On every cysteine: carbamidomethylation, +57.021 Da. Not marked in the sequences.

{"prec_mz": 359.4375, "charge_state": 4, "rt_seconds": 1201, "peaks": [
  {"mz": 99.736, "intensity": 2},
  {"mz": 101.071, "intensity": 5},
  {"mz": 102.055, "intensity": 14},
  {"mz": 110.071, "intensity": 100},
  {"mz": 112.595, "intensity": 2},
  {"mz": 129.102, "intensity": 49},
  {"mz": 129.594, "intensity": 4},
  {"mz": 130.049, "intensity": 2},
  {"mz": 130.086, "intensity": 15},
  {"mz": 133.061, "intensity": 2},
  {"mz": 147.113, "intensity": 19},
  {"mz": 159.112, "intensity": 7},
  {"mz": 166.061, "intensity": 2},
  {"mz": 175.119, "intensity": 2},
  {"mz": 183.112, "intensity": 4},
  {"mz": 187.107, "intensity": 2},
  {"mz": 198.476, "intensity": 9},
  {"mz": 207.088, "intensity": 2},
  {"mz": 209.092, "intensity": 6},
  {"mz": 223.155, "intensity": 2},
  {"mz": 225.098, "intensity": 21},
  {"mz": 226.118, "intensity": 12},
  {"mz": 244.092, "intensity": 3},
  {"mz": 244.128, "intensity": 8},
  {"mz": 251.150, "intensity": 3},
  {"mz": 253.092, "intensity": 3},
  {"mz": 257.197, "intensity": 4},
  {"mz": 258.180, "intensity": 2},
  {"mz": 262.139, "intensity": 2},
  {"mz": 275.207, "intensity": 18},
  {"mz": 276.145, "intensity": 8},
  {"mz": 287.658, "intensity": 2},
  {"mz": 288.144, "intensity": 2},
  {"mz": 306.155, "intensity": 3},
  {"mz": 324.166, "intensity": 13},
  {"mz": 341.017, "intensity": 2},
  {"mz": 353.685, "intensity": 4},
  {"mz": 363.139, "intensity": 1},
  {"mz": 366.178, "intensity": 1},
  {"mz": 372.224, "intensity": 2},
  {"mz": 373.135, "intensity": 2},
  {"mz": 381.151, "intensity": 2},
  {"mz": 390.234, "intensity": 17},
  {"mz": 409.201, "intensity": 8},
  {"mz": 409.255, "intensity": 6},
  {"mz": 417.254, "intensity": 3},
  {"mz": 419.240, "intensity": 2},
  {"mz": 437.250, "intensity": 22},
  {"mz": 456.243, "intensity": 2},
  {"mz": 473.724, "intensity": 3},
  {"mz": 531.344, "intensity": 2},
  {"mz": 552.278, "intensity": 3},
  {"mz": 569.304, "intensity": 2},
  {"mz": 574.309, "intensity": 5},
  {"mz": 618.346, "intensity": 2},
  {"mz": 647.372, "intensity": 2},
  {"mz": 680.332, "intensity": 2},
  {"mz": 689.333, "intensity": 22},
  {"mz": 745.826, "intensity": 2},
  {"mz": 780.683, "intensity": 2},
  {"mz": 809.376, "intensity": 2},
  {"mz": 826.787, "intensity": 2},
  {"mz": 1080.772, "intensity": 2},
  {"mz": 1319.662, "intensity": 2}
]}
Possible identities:
* HSVLHDQEVDKK, 99%
Error: -3.8 ppm
Matched intensity: 80%
Taxon: Schistosoma mansoni
Order taken from the database: H1-S2
Peak identities:
* 101.07 = imm(Q)
* 102.06 = imm(E)
* 110.07 = imm(H)
* 129.10 = y1-H2O
* 129.59 = y2-NH3^2
* 130.09 = y1-NH3
* 147.11 = y1
* 187.11 = y3-NH3^2
* 207.09 = b2-H2O
* 223.16 = internal-LH-CO
* 225.10 = b2
* 244.09 = internal-DQ
* 244.13 = internal-DK
* 251.15 = internal-LH
* 253.09 = internal-HD
* 257.20 = y2-H2O
* 258.18 = y2-NH3
* 275.21 = y2
* 287.66 = b5^2
* 306.16 = b3-H2O
* 324.17 = b3
* 366.18 = internal-LHD
* 372.22 = y3-H2O
* 373.14 = internal-DQE
* 381.15 = internal-HDQ
* 390.23 = y3
* 409.20 = b7^2
* 409.26 = a4
* 419.24 = b4-H2O
* 437.25 = b4
* 473.72 = b8^2
* 574.31 = b5
* 618.35 = y5
* 689.33 = b6

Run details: The sample was prepared from Schistosoma mansoni. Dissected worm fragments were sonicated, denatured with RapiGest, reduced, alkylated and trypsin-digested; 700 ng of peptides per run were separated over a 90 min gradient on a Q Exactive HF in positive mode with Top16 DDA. Experimental condition: material: esophageal fragment of adult worm; time: adult, 45 days after mouse infection. Protein digestion was performed with trypsin. Measurements were performed with Q Exactive HF as the instrument.